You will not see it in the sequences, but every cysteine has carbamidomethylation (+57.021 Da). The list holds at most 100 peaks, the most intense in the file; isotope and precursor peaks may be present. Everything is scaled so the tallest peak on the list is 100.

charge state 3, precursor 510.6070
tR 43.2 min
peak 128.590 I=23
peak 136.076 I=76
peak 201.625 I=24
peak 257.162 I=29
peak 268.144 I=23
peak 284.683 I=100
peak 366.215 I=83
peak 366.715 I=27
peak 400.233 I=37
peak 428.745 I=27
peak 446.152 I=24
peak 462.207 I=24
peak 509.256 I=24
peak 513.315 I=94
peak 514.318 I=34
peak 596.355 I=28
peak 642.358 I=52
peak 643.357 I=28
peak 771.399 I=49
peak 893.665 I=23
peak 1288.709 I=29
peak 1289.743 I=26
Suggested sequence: DRKPVYEEPQRL (confidence 90%)
Mods: none; Monoisotopic mass: 1528.7998 Da; Bond coverage: 5 of 11; Protein: Uncharacterized protein LOC113498449 (LOC113498449, A0A7E5W0W7); Protein positions: 484-495; Measured neutral mass: 1528.799 Da; Termini: one end was not made by the enzyme
Fragment annotation:
- 513.32: y4
- 257.16: y4++
- 642.36: y5
- 771.40: y6
- 400.23: b3
- 596.36: b5
- 136.08: imm Y
- 514.32: y4 M+1
- 643.36: y5 M+1

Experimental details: Taxon: Trichoplusia ni. Recorded for this sample: strain: High Five cells; material: purified recombinant human UBR4/KCMF1/CALM1 complex with copurified insect proteins; extract: HisTrap affinity and size-exclusion purification. For digestion, Asp-N was used. Precursors were fragmented using HCD; instrument: Orbitrap Exploris 480.